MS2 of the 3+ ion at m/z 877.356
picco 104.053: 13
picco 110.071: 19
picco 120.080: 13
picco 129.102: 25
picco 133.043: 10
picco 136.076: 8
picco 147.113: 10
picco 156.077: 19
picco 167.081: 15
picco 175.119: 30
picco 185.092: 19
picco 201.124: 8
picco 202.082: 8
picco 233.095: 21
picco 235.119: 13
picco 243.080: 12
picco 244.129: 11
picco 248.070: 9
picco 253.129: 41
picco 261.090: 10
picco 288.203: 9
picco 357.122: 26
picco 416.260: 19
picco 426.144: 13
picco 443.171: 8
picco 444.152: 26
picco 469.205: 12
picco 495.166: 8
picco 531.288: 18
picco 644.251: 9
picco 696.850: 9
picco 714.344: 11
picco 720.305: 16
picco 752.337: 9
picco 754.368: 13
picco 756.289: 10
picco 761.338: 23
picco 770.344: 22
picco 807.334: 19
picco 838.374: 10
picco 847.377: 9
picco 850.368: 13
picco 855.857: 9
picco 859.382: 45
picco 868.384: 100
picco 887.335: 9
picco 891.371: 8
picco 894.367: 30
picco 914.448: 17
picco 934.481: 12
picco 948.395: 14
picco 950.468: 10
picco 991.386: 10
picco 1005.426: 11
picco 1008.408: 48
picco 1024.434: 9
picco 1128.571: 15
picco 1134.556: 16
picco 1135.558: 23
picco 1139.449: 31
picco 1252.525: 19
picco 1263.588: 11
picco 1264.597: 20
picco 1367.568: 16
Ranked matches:
#1 EMNSC(+57.02)LNADDLDLMNSSGGHSEPH (99%)
Molecular formula: C103H160N32O43S3
Monoisotopic mass: 2629.0479 Da
Bonds covered: 14 of 23
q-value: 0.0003
Order not fixed by the main ion series: E1-M2, N3-L6, D9-L11, G18-H20, S21-E22
What each peak is: [(104.053, "immonium M"), (110.071, "immonium H"), (133.043, "immonium C(cam)"), (156.077, "y1"), (202.082, "int. SGG"), (233.095, "a2"), (235.119, "y2-H2O"), (243.080, "b2-H2O"), (253.129, "y2"), (261.090, "b2"), (357.122, "b3-H2O"), (444.152, "b4-H2O"), (469.205, "y4"), (720.305, "y7"), (807.334, "y8"), (855.857, "y16++"), (891.371, "y17++"), (894.367, "y9"), (948.395, "y18++"), (991.386, "y10-NH3"), (1008.408, "y10"), (1139.449, "y11"), (1252.525, "y12"), (1367.568, "y13")]

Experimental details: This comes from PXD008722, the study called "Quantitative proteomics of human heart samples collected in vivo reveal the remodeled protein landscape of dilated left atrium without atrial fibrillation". Sample source (organism): Homo sapiens. Conditions of this sample: material: right atrium biopsy; clinical group: mitral valve regurgitation; fraction: 9. The protease used was trypsin. Instrument: Q Exactive (fragmentation by HCD).